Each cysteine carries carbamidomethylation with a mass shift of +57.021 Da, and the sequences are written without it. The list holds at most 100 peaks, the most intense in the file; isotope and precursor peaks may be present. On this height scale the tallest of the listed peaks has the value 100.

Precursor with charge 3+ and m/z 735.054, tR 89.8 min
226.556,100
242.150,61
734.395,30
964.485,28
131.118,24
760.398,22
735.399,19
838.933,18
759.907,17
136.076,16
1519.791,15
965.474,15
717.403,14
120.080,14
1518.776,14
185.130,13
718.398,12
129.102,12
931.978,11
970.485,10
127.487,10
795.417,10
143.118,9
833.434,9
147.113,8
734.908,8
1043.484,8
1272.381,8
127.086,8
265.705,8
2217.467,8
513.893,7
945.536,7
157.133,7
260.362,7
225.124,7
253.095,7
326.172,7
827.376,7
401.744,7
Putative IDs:
  LQVWSAPDLTKPLFEEAMK	probable
Monoisotopic mass: 2202.1395 Da
Cleavages seen: 7 of 18
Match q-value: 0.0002
Source protein: Alpha-mannosidase (FOMPIDRAFT_129991, S8DQ91)
Labelled peaks: 120.080 = Imm-F, 129.102 = y1-H2O, 147.113 = y1, 225.124 = b2-NH3, 242.150 = b2, 326.172 = internal PDL, 759.907 = y13++, 795.417 = y14++, 838.933 = y15++, 931.978 = y16++, 964.485 = y8, 1518.776 = y13, 1519.791 = y13 isotope

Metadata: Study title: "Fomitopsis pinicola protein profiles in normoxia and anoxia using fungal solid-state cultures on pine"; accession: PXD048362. Biological source: Fomitopsis pinicola. Protease for the digest: trypsin. The measurements were made on Orbitrap Exploris 480.